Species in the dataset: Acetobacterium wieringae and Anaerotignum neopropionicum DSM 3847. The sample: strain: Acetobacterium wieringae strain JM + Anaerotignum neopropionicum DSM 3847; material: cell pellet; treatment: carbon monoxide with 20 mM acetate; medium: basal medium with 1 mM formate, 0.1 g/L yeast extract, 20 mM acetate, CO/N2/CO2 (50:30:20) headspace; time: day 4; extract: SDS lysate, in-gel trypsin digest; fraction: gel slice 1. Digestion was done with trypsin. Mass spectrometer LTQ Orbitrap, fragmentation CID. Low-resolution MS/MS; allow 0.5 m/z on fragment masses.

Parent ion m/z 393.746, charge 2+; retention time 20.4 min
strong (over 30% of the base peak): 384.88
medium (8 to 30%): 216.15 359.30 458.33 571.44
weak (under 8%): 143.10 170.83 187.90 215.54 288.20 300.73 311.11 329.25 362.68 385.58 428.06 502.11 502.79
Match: NTLVALR - 99%
Chemical formula: C34H63N11O10; Neutral mass: 785.477 Da; Order not fixed by the main ion series: N1-T2, A5-R7
Fragment annotation: b2 (216.15), b3-H2O (311.11), b3 (329.25), y3 (359.30), prec-H2O(2+) (384.88), y4 (458.33), y5 (571.44)